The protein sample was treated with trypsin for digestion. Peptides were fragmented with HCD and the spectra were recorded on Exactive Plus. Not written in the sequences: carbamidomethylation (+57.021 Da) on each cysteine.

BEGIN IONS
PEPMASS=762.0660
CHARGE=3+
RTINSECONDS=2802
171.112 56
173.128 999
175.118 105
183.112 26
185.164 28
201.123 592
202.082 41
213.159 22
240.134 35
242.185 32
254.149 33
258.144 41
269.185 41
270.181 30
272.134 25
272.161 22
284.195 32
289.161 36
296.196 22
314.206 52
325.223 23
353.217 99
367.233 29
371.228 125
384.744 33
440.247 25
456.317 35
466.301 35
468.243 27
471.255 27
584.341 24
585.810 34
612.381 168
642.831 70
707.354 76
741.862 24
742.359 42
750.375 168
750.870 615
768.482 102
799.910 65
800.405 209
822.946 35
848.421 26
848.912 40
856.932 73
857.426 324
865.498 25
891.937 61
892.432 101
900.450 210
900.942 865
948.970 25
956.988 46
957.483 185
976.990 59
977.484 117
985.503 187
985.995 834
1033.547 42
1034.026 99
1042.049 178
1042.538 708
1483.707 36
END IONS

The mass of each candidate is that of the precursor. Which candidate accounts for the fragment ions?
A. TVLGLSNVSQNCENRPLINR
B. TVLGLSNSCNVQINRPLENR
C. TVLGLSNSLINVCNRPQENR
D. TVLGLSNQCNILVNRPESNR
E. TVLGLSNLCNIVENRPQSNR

A fits best. b and y ions with a match: 16 for A, 11 for B, 11 for C, 11 for D and 11 for E.

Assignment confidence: almost certain
Explained peaks:
171.11,int. LG
173.13,a2
175.12,y1
183.11,b2-H2O
185.16,int. VL-CO
201.12,b2
202.08,int. SN
213.16,int. VL
240.13,int. GLS-H2O
258.14,int. GLS
270.18,int. VLG
272.13,y2-NH3
284.20,int. LGL
289.16,y2
296.20,b3-H2O
314.21,b3
353.22,b4-H2O
371.23,b4
384.74,y6 2+
466.30,b5-H2O
612.38,y5
707.35,y11 2+
741.86,y12-H2O 2+
742.36,y12-NH3 2+
750.87,y12 2+
768.48,y6
800.41,y13 2+
848.42,y14-H2O 2+
848.91,y14-NH3 2+
857.43,y14 2+
865.50,y7-NH3
891.94,y15-H2O 2+
892.43,y15-NH3 2+
900.94,y15 2+
948.97,y16-NH3 2+
957.48,y16 2+
976.99,y17-H2O 2+
977.48,y17-NH3 2+
986.00,y17 2+
1034.03,y18-NH3 2+
1042.54,y18 2+
1483.71,y12-NH3